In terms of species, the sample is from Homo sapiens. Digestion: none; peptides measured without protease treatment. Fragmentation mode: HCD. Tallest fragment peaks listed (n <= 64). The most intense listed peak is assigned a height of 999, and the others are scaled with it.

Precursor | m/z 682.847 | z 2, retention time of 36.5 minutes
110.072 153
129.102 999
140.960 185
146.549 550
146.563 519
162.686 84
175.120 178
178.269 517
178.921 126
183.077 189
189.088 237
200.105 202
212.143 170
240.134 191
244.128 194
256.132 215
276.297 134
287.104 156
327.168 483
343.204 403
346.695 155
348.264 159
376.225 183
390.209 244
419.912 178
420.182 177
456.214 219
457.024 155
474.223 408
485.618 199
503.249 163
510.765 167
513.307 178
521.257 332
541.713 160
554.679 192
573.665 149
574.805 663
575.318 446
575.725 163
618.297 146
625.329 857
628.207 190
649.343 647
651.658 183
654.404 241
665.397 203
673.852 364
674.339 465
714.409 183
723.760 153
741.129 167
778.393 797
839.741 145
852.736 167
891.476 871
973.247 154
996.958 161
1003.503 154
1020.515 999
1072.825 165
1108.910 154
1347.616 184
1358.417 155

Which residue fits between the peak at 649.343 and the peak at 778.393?
The gap is 129.050, which matches glutamate (E), residue mass 129.043.

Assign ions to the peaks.
y1 = 175.120 | y3 = 390.209 | y4 = 521.257 | y5 = 649.343 | y6 = 778.393 | y7 = 891.476 | y8 = 1020.515 | y8++ = 510.765 | y9++ = 574.805 | y10++ = 625.329 | b4 = 474.223 | y4-H2O = 503.249 | y8-NH3 = 1003.503 | b3-H2O = 327.168 | b4-H2O = 456.214 | a2 = 189.088 | p-H2O++ = 673.852 | p-NH3++ = 674.339

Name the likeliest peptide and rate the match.
DTKELEKMTNR
Confidence: confident
Other candidates: nothing close

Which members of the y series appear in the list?
y1, y3, y4, y5, y6, y7, y8, y9 and y10.